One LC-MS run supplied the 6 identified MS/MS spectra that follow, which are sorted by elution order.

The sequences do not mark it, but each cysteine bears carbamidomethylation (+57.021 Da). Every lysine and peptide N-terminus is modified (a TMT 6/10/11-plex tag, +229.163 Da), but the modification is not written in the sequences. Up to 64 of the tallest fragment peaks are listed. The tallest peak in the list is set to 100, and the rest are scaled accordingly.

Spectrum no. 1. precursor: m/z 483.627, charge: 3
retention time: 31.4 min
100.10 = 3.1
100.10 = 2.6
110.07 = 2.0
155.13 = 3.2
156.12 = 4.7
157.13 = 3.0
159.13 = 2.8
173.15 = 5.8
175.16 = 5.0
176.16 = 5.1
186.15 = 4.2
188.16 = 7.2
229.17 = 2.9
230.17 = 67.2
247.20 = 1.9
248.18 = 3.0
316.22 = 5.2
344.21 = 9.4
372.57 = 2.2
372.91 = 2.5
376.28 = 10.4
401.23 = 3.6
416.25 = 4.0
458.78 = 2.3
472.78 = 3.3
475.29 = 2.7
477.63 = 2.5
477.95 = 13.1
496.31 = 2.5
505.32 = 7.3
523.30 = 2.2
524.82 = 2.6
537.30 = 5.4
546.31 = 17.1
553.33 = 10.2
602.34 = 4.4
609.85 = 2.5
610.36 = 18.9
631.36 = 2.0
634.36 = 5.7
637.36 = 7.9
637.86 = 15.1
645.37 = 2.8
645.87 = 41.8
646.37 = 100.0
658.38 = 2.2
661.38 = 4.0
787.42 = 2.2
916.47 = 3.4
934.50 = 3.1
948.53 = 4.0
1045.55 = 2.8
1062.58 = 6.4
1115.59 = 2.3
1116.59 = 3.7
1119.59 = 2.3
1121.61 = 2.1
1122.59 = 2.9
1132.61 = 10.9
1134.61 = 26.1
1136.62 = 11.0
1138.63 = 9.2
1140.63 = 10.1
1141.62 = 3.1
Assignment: NGGKEEK
Estimated probability: 0.90
Intensity explained: 27%; Species: Bos taurus; Order not fixed by the main ion series: none
Explained peaks:
100.10 = 3.1 = none
100.10 = 2.6 = none
110.07 = 2.0 = none
155.13 = 3.2 = none
156.12 = 4.7 = none
157.13 = 3.0 = none
159.13 = 2.8 = none
173.15 = 5.8 = none
175.16 = 5.0 = none
176.16 = 5.1 = none
186.15 = 4.2 = none
188.16 = 7.2 = none
229.17 = 2.9 = none
230.17 = 67.2 = whole tag
247.20 = 1.9 = none
248.18 = 3.0 = none
316.22 = 5.2 = a1+
344.21 = 9.4 = b1+
372.57 = 2.2 = none
372.91 = 2.5 = none
376.28 = 10.4 = y1+
401.23 = 3.6 = b2+
416.25 = 4.0 = none
458.78 = 2.3 = none
472.78 = 3.3 = b5++
475.29 = 2.7 = none
477.63 = 2.5 = p-H2O+++
477.95 = 13.1 = p-NH3+++
496.31 = 2.5 = y4++
505.32 = 7.3 = y2+
523.30 = 2.2 = none
524.82 = 2.6 = y5++
537.30 = 5.4 = b6++
546.31 = 17.1 = none
553.33 = 10.2 = y6++
602.34 = 4.4 = none
609.85 = 2.5 = none
610.36 = 18.9 = none
631.36 = 2.0 = none
634.36 = 5.7 = y3+
637.36 = 7.9 = none
637.86 = 15.1 = none
645.37 = 2.8 = none
645.87 = 41.8 = none
646.37 = 100.0 = none
658.38 = 2.2 = none
661.38 = 4.0 = none
787.42 = 2.2 = none
916.47 = 3.4 = none
934.50 = 3.1 = none
948.53 = 4.0 = none
1045.55 = 2.8 = none
1062.58 = 6.4 = none
1115.59 = 2.3 = none
1116.59 = 3.7 = none
1119.59 = 2.3 = none
1121.61 = 2.1 = none
1122.59 = 2.9 = none
1132.61 = 10.9 = none
1134.61 = 26.1 = none
1136.62 = 11.0 = none
1138.63 = 9.2 = none
1140.63 = 10.1 = none
1141.62 = 3.1 = none

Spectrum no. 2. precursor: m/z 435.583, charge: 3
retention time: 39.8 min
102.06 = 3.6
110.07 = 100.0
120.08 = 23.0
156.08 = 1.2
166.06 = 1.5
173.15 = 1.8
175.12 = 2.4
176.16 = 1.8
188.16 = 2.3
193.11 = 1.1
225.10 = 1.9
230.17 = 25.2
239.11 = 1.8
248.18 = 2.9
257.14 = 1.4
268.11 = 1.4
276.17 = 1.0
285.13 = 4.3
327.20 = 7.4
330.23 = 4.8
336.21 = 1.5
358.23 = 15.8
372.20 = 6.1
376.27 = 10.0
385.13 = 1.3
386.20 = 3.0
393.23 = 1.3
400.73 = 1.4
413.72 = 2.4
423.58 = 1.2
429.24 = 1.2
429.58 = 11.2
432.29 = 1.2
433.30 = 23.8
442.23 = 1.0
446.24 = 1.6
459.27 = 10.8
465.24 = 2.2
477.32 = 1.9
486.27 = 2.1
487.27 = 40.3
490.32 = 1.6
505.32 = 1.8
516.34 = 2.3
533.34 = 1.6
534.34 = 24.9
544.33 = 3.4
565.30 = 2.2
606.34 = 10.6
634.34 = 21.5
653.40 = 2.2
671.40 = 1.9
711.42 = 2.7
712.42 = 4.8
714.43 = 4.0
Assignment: QEFHTGK
Estimated probability: 0.99
Intensity explained: 84%; Species: Bos taurus; Order not fixed by the main ion series: none
Explained peaks:
102.06 = 3.6 = Imm-E
110.07 = 100.0 = Imm-H
120.08 = 23.0 = Imm-F
156.08 = 1.2 = none
166.06 = 1.5 = none
173.15 = 1.8 = none
175.12 = 2.4 = none
176.16 = 1.8 = none
188.16 = 2.3 = none
193.11 = 1.1 = none
225.10 = 1.9 = none
230.17 = 25.2 = whole tag
239.11 = 1.8 = internal HT
248.18 = 2.9 = none
257.14 = 1.4 = internal FH-CO
268.11 = 1.4 = none
276.17 = 1.0 = none
285.13 = 4.3 = internal FH
327.20 = 7.4 = y4-H2O++
330.23 = 4.8 = a1+
336.21 = 1.5 = y4++
358.23 = 15.8 = b1+
372.20 = 6.1 = none
376.27 = 10.0 = y1+
385.13 = 1.3 = none
386.20 = 3.0 = b4++
393.23 = 1.3 = none
400.73 = 1.4 = y5-H2O++
413.72 = 2.4 = none
423.58 = 1.2 = none
429.24 = 1.2 = none
429.58 = 11.2 = p-H2O+++
432.29 = 1.2 = none
433.30 = 23.8 = y2+
442.23 = 1.0 = none
446.24 = 1.6 = none
459.27 = 10.8 = a2+
465.24 = 2.2 = none
477.32 = 1.9 = none
486.27 = 2.1 = none
487.27 = 40.3 = b2+
490.32 = 1.6 = none
505.32 = 1.8 = none
516.34 = 2.3 = y3-H2O+
533.34 = 1.6 = none
534.34 = 24.9 = y3+
544.33 = 3.4 = none
565.30 = 2.2 = none
606.34 = 10.6 = a3+
634.34 = 21.5 = b3+
653.40 = 2.2 = y4-H2O+
671.40 = 1.9 = y4+
711.42 = 2.7 = none
712.42 = 4.8 = none
714.43 = 4.0 = none

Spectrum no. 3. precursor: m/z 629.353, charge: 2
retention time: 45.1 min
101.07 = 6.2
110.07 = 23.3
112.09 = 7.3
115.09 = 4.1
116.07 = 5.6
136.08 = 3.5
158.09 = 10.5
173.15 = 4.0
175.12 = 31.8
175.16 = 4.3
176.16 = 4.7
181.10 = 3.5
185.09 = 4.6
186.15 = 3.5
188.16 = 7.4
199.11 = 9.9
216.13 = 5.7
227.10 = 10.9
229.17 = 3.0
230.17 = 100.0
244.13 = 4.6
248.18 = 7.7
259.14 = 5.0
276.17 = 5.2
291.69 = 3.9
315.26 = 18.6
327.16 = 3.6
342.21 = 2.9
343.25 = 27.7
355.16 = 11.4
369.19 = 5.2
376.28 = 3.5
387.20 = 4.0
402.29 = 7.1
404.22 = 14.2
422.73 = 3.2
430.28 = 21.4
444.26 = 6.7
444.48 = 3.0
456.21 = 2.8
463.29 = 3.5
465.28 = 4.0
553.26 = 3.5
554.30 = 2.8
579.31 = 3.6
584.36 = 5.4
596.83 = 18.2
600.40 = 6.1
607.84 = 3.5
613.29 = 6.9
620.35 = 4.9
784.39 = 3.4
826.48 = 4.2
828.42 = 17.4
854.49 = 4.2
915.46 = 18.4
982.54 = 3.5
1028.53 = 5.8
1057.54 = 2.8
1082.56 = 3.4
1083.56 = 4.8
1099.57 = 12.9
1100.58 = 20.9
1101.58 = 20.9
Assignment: LSPTPEQTR
Estimated probability: 0.95
Intensity explained: 55%; Species: Bos taurus; Order not fixed by the main ion series: P3-E6
Explained peaks:
101.07 = 6.2 = Imm-Q
110.07 = 23.3 = none
112.09 = 7.3 = Imm-R-NH3
115.09 = 4.1 = none
116.07 = 5.6 = none
136.08 = 3.5 = none
158.09 = 10.5 = y1-NH3+
173.15 = 4.0 = none
175.12 = 31.8 = y1+
175.16 = 4.3 = none
176.16 = 4.7 = none
181.10 = 3.5 = none
185.09 = 4.6 = none
186.15 = 3.5 = none
188.16 = 7.4 = none
199.11 = 9.9 = none
216.13 = 5.7 = none
227.10 = 10.9 = none
229.17 = 3.0 = none
230.17 = 100.0 = whole tag
244.13 = 4.6 = none
248.18 = 7.7 = none
259.14 = 5.0 = y2-NH3+
276.17 = 5.2 = y2+
291.69 = 3.9 = none
315.26 = 18.6 = a1+
327.16 = 3.6 = none
342.21 = 2.9 = none
343.25 = 27.7 = b1+
355.16 = 11.4 = internal PEQ
369.19 = 5.2 = none
376.28 = 3.5 = none
387.20 = 4.0 = y3-NH3+
402.29 = 7.1 = a2+
404.22 = 14.2 = y3+
422.73 = 3.2 = none
430.28 = 21.4 = b2+
444.26 = 6.7 = none
444.48 = 3.0 = none
456.21 = 2.8 = internal TPEQ
463.29 = 3.5 = none
465.28 = 4.0 = none
553.26 = 3.5 = internal PTPEQ
554.30 = 2.8 = none
579.31 = 3.6 = none
584.36 = 5.4 = none
596.83 = 18.2 = none
600.40 = 6.1 = none
607.84 = 3.5 = none
613.29 = 6.9 = y5-NH3+
620.35 = 4.9 = p-H2O++
784.39 = 3.4 = none
826.48 = 4.2 = none
828.42 = 17.4 = y7+
854.49 = 4.2 = b6+
915.46 = 18.4 = y8+
982.54 = 3.5 = b7+
1028.53 = 5.8 = none
1057.54 = 2.8 = none
1082.56 = 3.4 = none
1083.56 = 4.8 = none
1099.57 = 12.9 = none
1100.58 = 20.9 = none
1101.58 = 20.9 = none

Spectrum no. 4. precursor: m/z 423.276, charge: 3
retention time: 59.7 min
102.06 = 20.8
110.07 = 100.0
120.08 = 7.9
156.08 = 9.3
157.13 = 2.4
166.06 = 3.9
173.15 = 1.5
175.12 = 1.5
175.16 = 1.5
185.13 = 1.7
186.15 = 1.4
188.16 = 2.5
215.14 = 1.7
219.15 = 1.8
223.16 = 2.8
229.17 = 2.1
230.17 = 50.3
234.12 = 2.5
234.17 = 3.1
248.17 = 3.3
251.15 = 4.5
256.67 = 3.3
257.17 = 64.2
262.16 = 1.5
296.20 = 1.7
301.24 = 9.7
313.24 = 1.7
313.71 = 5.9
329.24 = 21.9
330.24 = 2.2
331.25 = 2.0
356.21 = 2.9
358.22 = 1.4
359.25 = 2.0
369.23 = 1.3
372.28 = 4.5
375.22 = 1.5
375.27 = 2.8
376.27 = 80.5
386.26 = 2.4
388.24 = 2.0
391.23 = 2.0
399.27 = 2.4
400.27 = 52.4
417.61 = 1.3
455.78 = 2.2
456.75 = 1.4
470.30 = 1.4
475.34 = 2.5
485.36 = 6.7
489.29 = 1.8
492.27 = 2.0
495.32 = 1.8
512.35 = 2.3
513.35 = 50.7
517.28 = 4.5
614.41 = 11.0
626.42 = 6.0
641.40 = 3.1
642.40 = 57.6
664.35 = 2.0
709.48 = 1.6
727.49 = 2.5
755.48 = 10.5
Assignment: VALELHK
Estimated probability: 0.99
Intensity explained: 78%; Species: Bos taurus; Order not fixed by the main ion series: L3-E4
Explained peaks:
102.06 = 20.8 = Imm-E
110.07 = 100.0 = Imm-H
120.08 = 7.9 = none
156.08 = 9.3 = none
157.13 = 2.4 = internal AL-CO
166.06 = 3.9 = none
173.15 = 1.5 = none
175.12 = 1.5 = none
175.16 = 1.5 = none
185.13 = 1.7 = internal AL
186.15 = 1.4 = none
188.16 = 2.5 = none
215.14 = 1.7 = none
219.15 = 1.8 = none
223.16 = 2.8 = internal LH-CO
229.17 = 2.1 = none
230.17 = 50.3 = whole tag
234.12 = 2.5 = none
234.17 = 3.1 = none
248.17 = 3.3 = none
251.15 = 4.5 = internal LH
256.67 = 3.3 = none
257.17 = 64.2 = y2++
262.16 = 1.5 = none
296.20 = 1.7 = none
301.24 = 9.7 = a1+
313.24 = 1.7 = none
313.71 = 5.9 = y3++
329.24 = 21.9 = b1+
330.24 = 2.2 = none
331.25 = 2.0 = none
356.21 = 2.9 = none
358.22 = 1.4 = none
359.25 = 2.0 = y1-NH3+
369.23 = 1.3 = y4-H2O++
372.28 = 4.5 = a2+
375.22 = 1.5 = none
375.27 = 2.8 = none
376.27 = 80.5 = y1+
386.26 = 2.4 = none
388.24 = 2.0 = none
391.23 = 2.0 = none
399.27 = 2.4 = none
400.27 = 52.4 = b2+
417.61 = 1.3 = none
455.78 = 2.2 = none
456.75 = 1.4 = none
470.30 = 1.4 = y6++
475.34 = 2.5 = none
485.36 = 6.7 = a3+
489.29 = 1.8 = none
492.27 = 2.0 = none
495.32 = 1.8 = y2-H2O+
512.35 = 2.3 = none
513.35 = 50.7 = none
517.28 = 4.5 = none
614.41 = 11.0 = a4+
626.42 = 6.0 = y3+
641.40 = 3.1 = none
642.40 = 57.6 = b4+
664.35 = 2.0 = none
709.48 = 1.6 = none
727.49 = 2.5 = a5+
755.48 = 10.5 = b5+

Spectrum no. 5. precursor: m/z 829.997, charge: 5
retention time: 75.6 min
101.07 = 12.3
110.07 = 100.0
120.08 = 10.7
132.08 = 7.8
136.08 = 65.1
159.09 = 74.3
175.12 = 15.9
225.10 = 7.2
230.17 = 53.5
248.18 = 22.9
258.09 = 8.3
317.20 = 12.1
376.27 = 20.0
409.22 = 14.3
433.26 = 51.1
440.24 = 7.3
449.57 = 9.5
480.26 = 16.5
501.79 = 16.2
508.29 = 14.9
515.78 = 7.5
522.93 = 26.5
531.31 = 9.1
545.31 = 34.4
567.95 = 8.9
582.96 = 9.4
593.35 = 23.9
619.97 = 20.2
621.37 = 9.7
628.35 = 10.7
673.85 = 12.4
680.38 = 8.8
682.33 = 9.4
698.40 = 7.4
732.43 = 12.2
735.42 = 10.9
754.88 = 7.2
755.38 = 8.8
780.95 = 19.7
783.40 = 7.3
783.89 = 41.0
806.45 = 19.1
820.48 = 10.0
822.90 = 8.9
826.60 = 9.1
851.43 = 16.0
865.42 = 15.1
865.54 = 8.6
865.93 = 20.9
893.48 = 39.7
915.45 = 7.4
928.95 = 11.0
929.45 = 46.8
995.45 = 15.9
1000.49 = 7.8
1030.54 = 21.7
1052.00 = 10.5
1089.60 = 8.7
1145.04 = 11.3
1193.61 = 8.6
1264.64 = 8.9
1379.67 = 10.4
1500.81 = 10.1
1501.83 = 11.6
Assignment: YKDHSPCYGYQWLSEEHQDAYHSANLVFSR
Estimated probability: 0.99
Intensity explained: 73%; Species: Bos taurus; Order not fixed by the main ion series: Y1-D3, P6-C7, S14-E16, H17-Q18, F28-S29
Explained peaks:
101.07 = 12.3 = Imm-Q
110.07 = 100.0 = Imm-H
120.08 = 10.7 = Imm-F
132.08 = 7.8 = none
136.08 = 65.1 = Imm-Y
159.09 = 74.3 = Imm-W
175.12 = 15.9 = y1+
225.10 = 7.2 = internal HS
230.17 = 53.5 = whole tag
248.18 = 22.9 = none
258.09 = 8.3 = internal PC
317.20 = 12.1 = none
376.27 = 20.0 = none
409.22 = 14.3 = y3+
433.26 = 51.1 = b3++
440.24 = 7.3 = none
449.57 = 9.5 = b7+++
480.26 = 16.5 = none
501.79 = 16.2 = b4++
508.29 = 14.9 = y4+
515.78 = 7.5 = y9++
522.93 = 26.5 = b9+++
531.31 = 9.1 = none
545.31 = 34.4 = b5++
567.95 = 8.9 = none
582.96 = 9.4 = none
593.35 = 23.9 = none
619.97 = 20.2 = b11+++
621.37 = 9.7 = y5+
628.35 = 10.7 = none
673.85 = 12.4 = b7++
680.38 = 8.8 = none
682.33 = 9.4 = none
698.40 = 7.4 = none
732.43 = 12.2 = none
735.42 = 10.9 = y6+
754.88 = 7.2 = none
755.38 = 8.8 = b8++
780.95 = 19.7 = none
783.40 = 7.3 = none
783.89 = 41.0 = b9++
806.45 = 19.1 = y7+
820.48 = 10.0 = none
822.90 = 8.9 = y14++
826.60 = 9.1 = p-NH3^5
851.43 = 16.0 = none
865.42 = 15.1 = b10++
865.54 = 8.6 = none
865.93 = 20.9 = none
893.48 = 39.7 = y8+
915.45 = 7.4 = none
928.95 = 11.0 = none
929.45 = 46.8 = b11++
995.45 = 15.9 = y17++
1000.49 = 7.8 = none
1030.54 = 21.7 = y9+
1052.00 = 10.5 = y18++
1089.60 = 8.7 = b5+
1145.04 = 11.3 = y19++
1193.61 = 8.6 = y10+
1264.64 = 8.9 = y11+
1379.67 = 10.4 = y12+
1500.81 = 10.1 = none
1501.83 = 11.6 = none

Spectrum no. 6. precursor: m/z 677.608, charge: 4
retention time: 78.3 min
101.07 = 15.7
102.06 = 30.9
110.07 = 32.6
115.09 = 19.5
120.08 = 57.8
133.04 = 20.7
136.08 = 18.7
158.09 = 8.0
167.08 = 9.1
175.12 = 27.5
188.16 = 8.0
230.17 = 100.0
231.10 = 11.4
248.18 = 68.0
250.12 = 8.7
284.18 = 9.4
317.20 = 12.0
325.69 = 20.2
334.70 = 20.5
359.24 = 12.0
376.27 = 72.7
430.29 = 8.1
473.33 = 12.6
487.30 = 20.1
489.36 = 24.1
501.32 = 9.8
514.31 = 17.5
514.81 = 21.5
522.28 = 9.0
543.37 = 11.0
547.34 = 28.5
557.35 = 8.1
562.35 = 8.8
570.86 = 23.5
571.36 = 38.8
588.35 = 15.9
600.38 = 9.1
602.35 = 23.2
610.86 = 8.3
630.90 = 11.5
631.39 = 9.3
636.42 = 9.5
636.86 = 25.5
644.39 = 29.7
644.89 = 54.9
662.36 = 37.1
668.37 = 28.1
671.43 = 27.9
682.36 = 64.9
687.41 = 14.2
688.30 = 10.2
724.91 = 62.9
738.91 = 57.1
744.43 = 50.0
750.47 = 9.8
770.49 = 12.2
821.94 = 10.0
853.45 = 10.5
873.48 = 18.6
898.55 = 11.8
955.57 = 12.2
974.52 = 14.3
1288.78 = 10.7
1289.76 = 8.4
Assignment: YETTIRPICLPCTEGSIQALR
Estimated probability: 0.99
Intensity explained: 34%; Species: Bos taurus; Order not fixed by the main ion series: Y1-E2, T3-I8, P11-C12, Q18-L20
Explained peaks:
101.07 = 15.7 = Imm-Q
102.06 = 30.9 = Imm-E
110.07 = 32.6 = none
115.09 = 19.5 = none
120.08 = 57.8 = none
133.04 = 20.7 = Imm-C(cam)
136.08 = 18.7 = Imm-Y
158.09 = 8.0 = y1-NH3+
167.08 = 9.1 = none
175.12 = 27.5 = y1+
188.16 = 8.0 = none
230.17 = 100.0 = whole tag
231.10 = 11.4 = none
248.18 = 68.0 = none
250.12 = 8.7 = none
284.18 = 9.4 = none
317.20 = 12.0 = none
325.69 = 20.2 = none
334.70 = 20.5 = none
359.24 = 12.0 = none
376.27 = 72.7 = none
430.29 = 8.1 = none
473.33 = 12.6 = none
487.30 = 20.1 = y4+
489.36 = 24.1 = none
501.32 = 9.8 = none
514.31 = 17.5 = none
514.81 = 21.5 = none
522.28 = 9.0 = b2+
543.37 = 11.0 = none
547.34 = 28.5 = none
557.35 = 8.1 = none
562.35 = 8.8 = none
570.86 = 23.5 = none
571.36 = 38.8 = none
588.35 = 15.9 = none
600.38 = 9.1 = y5+
602.35 = 23.2 = b8++
610.86 = 8.3 = none
630.90 = 11.5 = none
631.39 = 9.3 = none
636.42 = 9.5 = none
636.86 = 25.5 = none
644.39 = 29.7 = none
644.89 = 54.9 = none
662.36 = 37.1 = none
668.37 = 28.1 = none
671.43 = 27.9 = none
682.36 = 64.9 = b9++
687.41 = 14.2 = y6+
688.30 = 10.2 = none
724.91 = 62.9 = none
738.91 = 57.1 = b10++
744.43 = 50.0 = y7+
750.47 = 9.8 = none
770.49 = 12.2 = none
821.94 = 10.0 = none
853.45 = 10.5 = none
873.48 = 18.6 = y8+
898.55 = 11.8 = none
955.57 = 12.2 = none
974.52 = 14.3 = y9+
1288.78 = 10.7 = none
1289.76 = 8.4 = none

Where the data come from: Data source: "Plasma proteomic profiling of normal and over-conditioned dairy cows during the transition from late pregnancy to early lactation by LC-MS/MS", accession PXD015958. Source organism: Bos taurus. Recorded for this sample: strain: Holstein; material: blood plasma. Peptides were generated by digestion with trypsin. Run on Q Exactive Plus.